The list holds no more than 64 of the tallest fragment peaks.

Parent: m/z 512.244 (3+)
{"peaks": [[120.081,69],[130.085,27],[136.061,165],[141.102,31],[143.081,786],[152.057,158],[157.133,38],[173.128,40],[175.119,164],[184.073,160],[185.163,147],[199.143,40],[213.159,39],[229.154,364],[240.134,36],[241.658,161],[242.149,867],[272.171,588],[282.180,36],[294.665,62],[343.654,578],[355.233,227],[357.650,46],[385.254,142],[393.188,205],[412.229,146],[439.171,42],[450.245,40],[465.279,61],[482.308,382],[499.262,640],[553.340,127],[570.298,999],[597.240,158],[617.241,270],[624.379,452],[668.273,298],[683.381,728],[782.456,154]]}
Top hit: (pyro)-QRS(ph)LS(ph)PVAAPPLR (prob. 0.99)
Mods: cyclisation to pyroglutamate on the N-terminus, phosphorylation on S3 and phosphorylation on S5 | Molecular formula: C61H105N19O23P2 | Backbone bonds with an ion: 5 of 12 | Protein match: Putative RNA-binding protein 15B (RBM15B, Q8NDT2) | Organism: Homo sapiens | Precursor neutral mass: 1533.710 Da
Explained peaks: {"175.12": "y1", "385.25": "y3", "482.31": "y4", "241.66": "y4(2+)", "553.34": "y5", "624.38": "y6", "465.28": "y4-17", "450.25": "b4-98", "617.24": "b5-98", "357.65": "b6-98(2+)"}

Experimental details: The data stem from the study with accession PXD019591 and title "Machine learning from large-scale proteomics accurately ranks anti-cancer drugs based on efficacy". The sample was obtained from Homo sapiens. Sample conditions: material: cancer cell line. Proteolytic enzyme: trypsin. The instrument used was Q Exactive Plus.